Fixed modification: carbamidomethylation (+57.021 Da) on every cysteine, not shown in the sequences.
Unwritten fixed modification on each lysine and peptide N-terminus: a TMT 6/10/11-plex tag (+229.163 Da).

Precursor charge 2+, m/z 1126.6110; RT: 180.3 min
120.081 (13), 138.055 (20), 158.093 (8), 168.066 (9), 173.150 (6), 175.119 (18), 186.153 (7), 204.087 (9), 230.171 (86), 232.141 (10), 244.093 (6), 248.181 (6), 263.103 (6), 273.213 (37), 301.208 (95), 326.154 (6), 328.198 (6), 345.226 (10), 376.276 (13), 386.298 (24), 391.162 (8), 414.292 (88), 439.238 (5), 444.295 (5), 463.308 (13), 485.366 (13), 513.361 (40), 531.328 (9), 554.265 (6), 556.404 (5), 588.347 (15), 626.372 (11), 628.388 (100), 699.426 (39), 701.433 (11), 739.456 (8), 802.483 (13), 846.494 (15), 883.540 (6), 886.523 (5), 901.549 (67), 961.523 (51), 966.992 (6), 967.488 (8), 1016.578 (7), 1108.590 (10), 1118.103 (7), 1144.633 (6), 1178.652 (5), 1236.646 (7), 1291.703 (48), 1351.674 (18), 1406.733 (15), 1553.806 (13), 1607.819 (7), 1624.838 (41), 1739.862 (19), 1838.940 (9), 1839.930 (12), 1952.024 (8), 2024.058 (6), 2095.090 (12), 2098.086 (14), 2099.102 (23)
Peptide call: ALVDAFDFQDVTLGSVLGR [99%]
Monoisotopic mass: 2251.2051 Da | Precursor error: +1.0 ppm | Matched intensity: 84% | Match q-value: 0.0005 | Protein's organism: Homo sapiens | Observed mass: 2251.207 Da | Peptide ends: one end was not made by the enzyme
Fragment assignments: 120.081 [immonium F] | 158.093 [y1-NH3] | 175.119 [y1] | 230.171 [tag ion] | 232.141 [y2] | 244.093 [QD internal] | 263.103 [FD internal] | 273.213 [a1] | 301.208 [b1] | 328.198 [y3-NH3] | 345.226 [y3] | 386.298 [a2] | 391.162 [DFQ internal] | 414.292 [b2] | 444.295 [y4] | 485.366 [a3] | 513.361 [b3] | 531.328 [y5] | 588.347 [y6] | 628.388 [b4] | 699.426 [b5] | 701.433 [y7] | 802.483 [y8] | 846.494 [b6] | 883.540 [y9-H2O] | 901.549 [y9] | 961.523 [b7] | 1016.578 [y10] | 1108.590 [b8] | 1118.103 [prec-NH3^2] | 1144.633 [y11] | 1236.646 [b9] | 1291.703 [y12] | 1351.674 [b10] | 1406.733 [y13] | 1553.806 [y14] | 1607.819 [y15-NH3] | 1624.838 [y15] | 1739.862 [y16] | 1838.940 [y17] | 1839.930 [y17 iso1] | 1952.024 [y18]

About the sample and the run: The analysed material came from Homo sapiens. Recorded for this sample: material: lung tissue; clinical group: never-smoker lung adenocarcinoma without EGFR or ALK alteration; extract: tryptic peptides, high-pH reversed-phase fraction, global proteome; fraction: 8. The peptides come from proteins digested with trypsin. Run on Q Exactive, fragmented with HCD.